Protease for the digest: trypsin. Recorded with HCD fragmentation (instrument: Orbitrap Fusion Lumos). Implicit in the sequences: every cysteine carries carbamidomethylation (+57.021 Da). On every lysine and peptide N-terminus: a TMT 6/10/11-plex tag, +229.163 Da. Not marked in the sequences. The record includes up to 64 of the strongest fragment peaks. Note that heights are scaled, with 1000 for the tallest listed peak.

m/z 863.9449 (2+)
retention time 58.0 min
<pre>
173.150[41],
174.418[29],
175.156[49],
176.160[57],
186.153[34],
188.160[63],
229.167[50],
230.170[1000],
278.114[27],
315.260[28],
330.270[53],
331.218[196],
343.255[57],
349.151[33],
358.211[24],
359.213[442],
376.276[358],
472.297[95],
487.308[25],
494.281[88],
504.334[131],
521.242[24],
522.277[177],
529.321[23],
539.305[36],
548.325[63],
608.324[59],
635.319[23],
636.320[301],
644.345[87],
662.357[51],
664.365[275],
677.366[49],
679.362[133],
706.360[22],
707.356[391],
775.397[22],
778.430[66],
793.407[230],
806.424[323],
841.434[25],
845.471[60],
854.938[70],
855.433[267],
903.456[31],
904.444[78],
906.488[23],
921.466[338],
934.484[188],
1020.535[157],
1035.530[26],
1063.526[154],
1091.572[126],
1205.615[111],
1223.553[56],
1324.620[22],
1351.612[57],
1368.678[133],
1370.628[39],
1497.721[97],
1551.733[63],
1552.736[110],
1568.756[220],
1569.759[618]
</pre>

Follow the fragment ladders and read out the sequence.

In neutral form, the 2+ precursor at m/z 863.9449 has a mass of 1725.875 Da.

y ladder (C-terminus first), start = water + proton (19.018):
y1 376.276: +357.258 = K(+229.16)
y2 504.334: +128.058 = Q
y3 664.365: +160.031 = C(+57.02)
y4 793.407: +129.042 = E
y5 921.466: +128.059 = Q
y6 1020.535: +99.069 = V
y7 1091.572: +71.037 = A
y8 1205.615: +114.043 = N
y9 1368.678: +163.063 = Y
Beyond the last y ion, up to the whole peptide (MH+): 358.20 = E with the terminal +229.16

The b-ion series, read from the N-terminus, with a start of 1.007 (one proton):
b1 359.213: +358.206 = E with the terminal +229.16
b2 522.277: +163.064 = Y
b3 636.320: +114.043 = N
b4 707.356: +71.036 = A
b5 806.424: +99.068 = V
b6 934.484: +128.060 = Q
b7 1063.526: +129.042 = E
b8 1223.553: +160.027 = C(+57.02)
b9 1351.612: +128.059 = Q
The whole peptide (MH+ - H2O) lies 357.26 above the last b ion, matching K(+229.16)

The matched sequence, EYNAVQECQK, has a theoretical mass of 1725.876 Da.

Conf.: 0.99
Assignments: 230.170 = intact tag, 278.114 = YN internal, 331.218 = a1, 349.151 = YNA internal, 359.213 = b1, 376.276 = y1, 487.308 = y2-17, 494.281 = a2, 504.334 = y2, 522.277 = b2, 608.324 = a3, 636.320 = b3, 664.365 = y3, 679.362 = a4, 707.356 = b4, 775.397 = y4-18, 778.430 = a5, 793.407 = y4, 806.424 = b5, 854.938 = prec-18^2, 855.433 = prec-17^2, 903.456 = y5-18, 904.444 = y5-17, 906.488 = a6, 921.466 = y5, 934.484 = b6, 1020.535 = y6, 1035.530 = a7, 1063.526 = b7, 1091.572 = y7, 1205.615 = y8, 1223.553 = b8, 1351.612 = b9, 1368.678 = y9